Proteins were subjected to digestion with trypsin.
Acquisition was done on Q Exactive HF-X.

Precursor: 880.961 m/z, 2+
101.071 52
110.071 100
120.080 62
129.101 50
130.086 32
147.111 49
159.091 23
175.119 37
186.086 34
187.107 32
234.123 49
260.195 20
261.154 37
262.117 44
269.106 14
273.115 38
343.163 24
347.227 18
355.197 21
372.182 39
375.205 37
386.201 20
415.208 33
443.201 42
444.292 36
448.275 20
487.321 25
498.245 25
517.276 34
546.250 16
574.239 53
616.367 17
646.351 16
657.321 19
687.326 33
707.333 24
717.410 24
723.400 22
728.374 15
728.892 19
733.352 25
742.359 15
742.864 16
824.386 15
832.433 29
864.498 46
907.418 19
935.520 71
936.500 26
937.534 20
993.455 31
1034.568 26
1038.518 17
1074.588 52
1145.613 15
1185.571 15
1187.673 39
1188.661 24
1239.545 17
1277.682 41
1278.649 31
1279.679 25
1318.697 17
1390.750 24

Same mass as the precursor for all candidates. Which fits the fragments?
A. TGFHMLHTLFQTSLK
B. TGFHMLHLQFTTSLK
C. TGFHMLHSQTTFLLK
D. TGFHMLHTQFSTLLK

Result: A, TGFHMLHTLFQTSLK.

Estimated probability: 0.99
Matched peaks: imm. H at 110.071 | imm. F at 120.080 | b(5) at 574.239 | y(9) at 1074.588 | imm. Q at 101.071 | y(1)-18 at 129.101 | y(1) at 147.111 | b(4) at 443.201 | y(10) at 1187.673 | a(4) at 415.208 | b(6) at 687.326 | y(1)-17 at 130.086 | y(6) at 723.400 | y(8) at 937.534 | y(4) at 448.275 | y(2) at 260.195 | b(11)^2+ at 657.321 | b(8)-18 at 907.418 | y(3) at 347.227 | y(11) at 1318.697 | b(9) at 1038.518 | a(5) at 546.250 | b(13)-18^2+ isotope at 742.864 | b(13)-18^2+ at 742.359 | b(10) at 1185.571 | b(7) at 824.386